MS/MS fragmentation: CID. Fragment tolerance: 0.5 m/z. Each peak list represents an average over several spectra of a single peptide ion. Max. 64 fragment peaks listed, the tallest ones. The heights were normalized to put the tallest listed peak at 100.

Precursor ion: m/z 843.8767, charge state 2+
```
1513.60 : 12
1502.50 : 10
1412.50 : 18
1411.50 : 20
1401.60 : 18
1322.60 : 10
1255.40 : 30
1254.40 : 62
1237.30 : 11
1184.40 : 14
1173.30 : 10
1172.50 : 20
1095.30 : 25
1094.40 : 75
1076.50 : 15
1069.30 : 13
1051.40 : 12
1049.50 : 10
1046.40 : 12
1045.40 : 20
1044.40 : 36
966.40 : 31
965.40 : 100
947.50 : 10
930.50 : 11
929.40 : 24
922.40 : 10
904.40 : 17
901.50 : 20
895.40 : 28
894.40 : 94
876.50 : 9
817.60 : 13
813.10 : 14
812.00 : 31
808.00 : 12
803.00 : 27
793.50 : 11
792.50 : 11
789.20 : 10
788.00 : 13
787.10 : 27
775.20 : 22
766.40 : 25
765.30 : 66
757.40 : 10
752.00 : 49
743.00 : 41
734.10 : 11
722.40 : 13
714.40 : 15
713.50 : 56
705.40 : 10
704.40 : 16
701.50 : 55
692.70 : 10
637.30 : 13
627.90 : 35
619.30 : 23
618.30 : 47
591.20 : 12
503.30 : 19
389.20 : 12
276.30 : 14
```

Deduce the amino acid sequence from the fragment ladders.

The neutral mass calculated from the precursor m/z 843.8767 and charge 2+ is 1685.739 Da.

Series: y; read from: C-terminus; start: water plus a proton (19.018):
y(n) 389.20: +370.18 = an unresolved gap
y(n) 503.30: +114.10 = N
y(n) 618.30: +115.00 = D
y(n) 765.30: +147.00 = perhaps F, or M(+15.99)
y(n) 894.40: +129.10 = E
y(n) 965.40: +71.00 = A
y(n) 1094.40: +129.00 = E
y(n) 1254.40: +160.00 = tentatively C + G, order unknown
y(n) 1401.60: +147.20 = F
y(n) 1502.50: +100.90 = T
MH+ exceeds the last y ion by 184.25, corresponding to tentatively A + L/I, or P + S, order unknown

b series | from N-terminus | start H+ (1.007):
b(n) 722.40: +721.39 = an unresolved gap
b(n) 922.40: +200.00 = tentatively A + E, or C + P, or L/I + S, or T + V, order unknown
b(n) 1069.30: +146.90 = perhaps F, or M(+15.99)
b(n) 1184.40: +115.10 = D
b(n) 1411.50: +227.10 = tentatively A + R, or K/Q + V, or L/I + N, order unknown
What remains between the final b ion and the whole peptide (MH+, less water)? 257.24 = tentatively A + W, or E + K/Q, or R + T, order unknown

The complement of y 389.20 lies 112.95 from b 1411.50: L/I

So far the sequence reads (184.25 Da)TF(160.00 Da)EAE(146.90 Da)DNL(257.24 Da), with masses in place of the unread parts. Any L could be I.

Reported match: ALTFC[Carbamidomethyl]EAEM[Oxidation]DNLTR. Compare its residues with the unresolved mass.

AL accounts for the 184.25 gap (calc. 184.121).
C[Carbamidomethyl] accounts for the 160.00 gap (calc. 160.031).
M[Oxidation] accounts for the 146.90 gap (calc. 147.035).
TR accounts for the 257.24 gap (calc. 257.149).
The peptide's calculated mass is 1685.739 Da.

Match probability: 99%
Assigned peaks:
y3 389.20
y4 503.30
y5 618.30
y6 765.30
y7 894.40
y8 965.40
y9 1094.40
y10 1254.40
y10++ 627.90
y11 1401.60
y11++ 701.50
y12 1502.50
y12++ 752.00
b6 722.40
b8 922.40
b9 1069.30
b10 1184.40
b12 1411.50
b7-H2O 775.20
b8-H2O 904.40
b9-H2O 1051.40
y5 13C 619.30
y6 13C 766.40
y7 13C 895.40
y8 13C 966.40
y9 13C 1095.30
y10 13C 1255.40
b12 13C 1412.50